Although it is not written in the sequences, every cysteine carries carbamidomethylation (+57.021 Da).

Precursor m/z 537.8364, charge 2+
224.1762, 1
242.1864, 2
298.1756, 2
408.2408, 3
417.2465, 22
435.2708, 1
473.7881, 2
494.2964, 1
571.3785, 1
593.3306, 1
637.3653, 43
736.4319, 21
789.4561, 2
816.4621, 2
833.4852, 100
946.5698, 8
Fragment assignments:
435.2708 → y3 +LFR
637.3653 → y5 +TT
736.4319 → y6 +V
833.4852 → y7 +P
417.2465 → y7++
946.5698 → y8 +L
473.7881 → y8++
242.1864 → b2 +KL
816.4621 → y7-NH3
408.2408 → y7-H2O++
224.1762 → b2-H2O
298.1756 → int PVT
What it could be: {"KLPVTTLFR": 0.99}
Modifications: none; Formula: C51H87N13O12; Calculated mass: 1073.6597 Da; Explained intensity: 98%; Backbone bonds with an ion: 5 of 8; Observed mass: 1073.658 Da

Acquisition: Species sampled: Flavobacterium sp. F52. Cleavage enzyme: trypsin. The instrument used was Orbitrap Fusion.